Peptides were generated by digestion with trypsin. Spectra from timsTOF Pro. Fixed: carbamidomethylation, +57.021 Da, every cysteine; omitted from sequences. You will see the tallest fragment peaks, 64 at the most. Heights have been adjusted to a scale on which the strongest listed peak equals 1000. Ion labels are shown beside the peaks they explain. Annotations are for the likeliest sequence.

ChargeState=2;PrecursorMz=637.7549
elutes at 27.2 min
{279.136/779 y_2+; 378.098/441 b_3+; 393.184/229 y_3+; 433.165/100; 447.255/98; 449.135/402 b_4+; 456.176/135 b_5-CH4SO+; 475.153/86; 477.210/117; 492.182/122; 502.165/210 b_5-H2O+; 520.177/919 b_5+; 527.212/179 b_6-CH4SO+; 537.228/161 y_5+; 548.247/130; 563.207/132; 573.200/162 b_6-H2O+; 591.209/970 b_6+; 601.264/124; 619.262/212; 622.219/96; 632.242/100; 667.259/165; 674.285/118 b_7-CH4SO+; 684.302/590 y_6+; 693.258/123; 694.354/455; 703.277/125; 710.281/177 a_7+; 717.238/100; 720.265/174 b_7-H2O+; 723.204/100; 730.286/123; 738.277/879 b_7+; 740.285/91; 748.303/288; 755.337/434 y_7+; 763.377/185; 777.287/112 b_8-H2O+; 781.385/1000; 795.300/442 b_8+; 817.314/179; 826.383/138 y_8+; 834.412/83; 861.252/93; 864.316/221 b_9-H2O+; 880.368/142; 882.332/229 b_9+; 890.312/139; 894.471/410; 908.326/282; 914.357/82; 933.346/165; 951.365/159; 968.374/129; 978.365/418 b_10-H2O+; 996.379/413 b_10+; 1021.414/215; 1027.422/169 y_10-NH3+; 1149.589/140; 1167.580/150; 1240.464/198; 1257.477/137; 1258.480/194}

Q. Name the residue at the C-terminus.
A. Tyrosine, Y.

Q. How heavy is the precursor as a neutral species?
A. 1273.495 Da = 2 × (m/z − 1.00728).

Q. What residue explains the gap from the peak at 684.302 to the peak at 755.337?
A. Gap 71.035: alanine (A), residue mass 71.037.

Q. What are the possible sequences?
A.
1. DDM[+15.9949]AAAFGSNPY: 99%

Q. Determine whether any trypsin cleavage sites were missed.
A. Missed sites: 0.